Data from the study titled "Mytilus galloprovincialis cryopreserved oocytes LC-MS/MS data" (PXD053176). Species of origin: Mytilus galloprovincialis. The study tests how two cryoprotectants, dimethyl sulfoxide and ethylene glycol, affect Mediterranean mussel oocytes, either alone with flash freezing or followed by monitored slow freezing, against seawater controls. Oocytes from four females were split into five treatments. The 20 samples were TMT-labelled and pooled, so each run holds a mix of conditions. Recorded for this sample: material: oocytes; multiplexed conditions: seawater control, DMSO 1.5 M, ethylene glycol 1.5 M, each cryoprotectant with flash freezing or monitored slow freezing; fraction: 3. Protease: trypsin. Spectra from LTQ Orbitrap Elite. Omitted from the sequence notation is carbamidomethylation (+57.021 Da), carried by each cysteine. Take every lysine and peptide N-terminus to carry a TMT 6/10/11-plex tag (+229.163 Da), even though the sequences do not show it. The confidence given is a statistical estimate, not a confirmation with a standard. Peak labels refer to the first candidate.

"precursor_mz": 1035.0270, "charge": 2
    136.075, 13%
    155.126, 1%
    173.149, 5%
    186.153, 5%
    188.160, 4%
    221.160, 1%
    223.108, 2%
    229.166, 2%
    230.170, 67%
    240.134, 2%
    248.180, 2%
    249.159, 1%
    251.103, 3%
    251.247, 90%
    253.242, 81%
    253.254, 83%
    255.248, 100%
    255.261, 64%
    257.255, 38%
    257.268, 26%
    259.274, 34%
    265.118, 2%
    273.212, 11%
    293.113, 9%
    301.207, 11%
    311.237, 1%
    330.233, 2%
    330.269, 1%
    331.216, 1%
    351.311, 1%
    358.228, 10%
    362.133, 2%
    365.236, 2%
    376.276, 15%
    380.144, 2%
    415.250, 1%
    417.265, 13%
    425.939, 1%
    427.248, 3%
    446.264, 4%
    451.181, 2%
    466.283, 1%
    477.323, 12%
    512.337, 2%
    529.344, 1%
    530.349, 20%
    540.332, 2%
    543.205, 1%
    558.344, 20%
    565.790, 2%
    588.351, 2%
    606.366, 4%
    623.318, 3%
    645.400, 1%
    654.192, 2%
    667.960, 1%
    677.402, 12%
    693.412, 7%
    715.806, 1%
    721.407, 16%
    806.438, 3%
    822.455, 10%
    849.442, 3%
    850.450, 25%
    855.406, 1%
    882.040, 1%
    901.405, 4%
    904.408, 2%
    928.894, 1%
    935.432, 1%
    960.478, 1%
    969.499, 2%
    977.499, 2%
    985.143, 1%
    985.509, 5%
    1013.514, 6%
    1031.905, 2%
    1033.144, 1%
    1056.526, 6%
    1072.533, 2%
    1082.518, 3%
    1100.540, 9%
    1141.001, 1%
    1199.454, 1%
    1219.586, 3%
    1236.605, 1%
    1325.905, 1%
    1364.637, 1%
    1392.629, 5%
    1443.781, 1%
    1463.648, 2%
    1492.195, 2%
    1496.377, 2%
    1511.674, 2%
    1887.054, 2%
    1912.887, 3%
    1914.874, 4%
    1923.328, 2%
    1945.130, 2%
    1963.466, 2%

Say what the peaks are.
y1+: 376.276
y2+: 477.323
y3+: 606.366
y4+: 677.402
y5+: 806.438
y6+: 969.499
b1+: 301.207
b2+: 358.228
b4+: 558.344
b5+: 721.407
b6+: 850.450
b7+: 1013.514
b8+: 1100.540
y3-H2O+: 588.351
b3-H2O+: 427.248
b4-H2O+: 540.332
a1+: 273.212
a2+: 330.233
a3+: 417.265
a4+: 530.349
a5+: 693.412
a6+: 822.455
internal EYS-H2O: 362.133
internal EYS: 380.144
internal SYEA: 451.181
internal YEYS: 543.205
Imm-Y: 136.075
tag ion: 230.170

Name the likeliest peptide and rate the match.
1) AGSIYEYSYEAETK	0.99

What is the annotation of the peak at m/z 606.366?
Identity of m/z 606.366: y3+ - the last 3 residues (ETK), charge 1+.

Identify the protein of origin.
Uncharacterized protein (MGAL_10B051471, A0A8B6DJJ5), residues 43 to 56.

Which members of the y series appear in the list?
y1, y2, y3, y4, y5 and y6.